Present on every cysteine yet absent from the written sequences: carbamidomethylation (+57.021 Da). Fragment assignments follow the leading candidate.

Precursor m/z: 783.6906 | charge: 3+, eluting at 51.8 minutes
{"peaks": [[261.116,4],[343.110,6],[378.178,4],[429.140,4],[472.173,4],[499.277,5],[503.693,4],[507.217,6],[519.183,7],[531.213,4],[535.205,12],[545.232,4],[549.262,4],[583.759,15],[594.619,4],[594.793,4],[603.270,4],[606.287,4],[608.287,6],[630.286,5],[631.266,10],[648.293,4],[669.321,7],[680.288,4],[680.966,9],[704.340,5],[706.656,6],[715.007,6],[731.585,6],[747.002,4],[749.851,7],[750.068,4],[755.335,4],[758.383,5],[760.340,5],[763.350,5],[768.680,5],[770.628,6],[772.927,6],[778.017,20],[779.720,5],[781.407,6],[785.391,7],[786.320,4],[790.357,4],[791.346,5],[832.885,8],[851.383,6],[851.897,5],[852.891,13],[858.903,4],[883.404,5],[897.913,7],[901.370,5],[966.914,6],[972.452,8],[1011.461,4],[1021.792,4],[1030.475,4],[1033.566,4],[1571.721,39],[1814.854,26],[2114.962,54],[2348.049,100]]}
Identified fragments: 507.217 a5 | 535.205 b5 | 583.759 y9++ | 630.286 b6-H2O | 631.266 b6-NH3 | 648.293 b6 | 704.340 y12++ | 778.017 precursor-NH3+++ | 851.383 y14++ | 883.404 b16++ | 972.452 y16++ | 1814.854 y15 | 2114.962 y18
Proposed sequence: AYGNELMYAGIPVDRDYCNK, probability 90%
Modifications: only the fixed ones
Cleavages seen: 7 of 19
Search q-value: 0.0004

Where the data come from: Digestion of the proteins employed trypsin.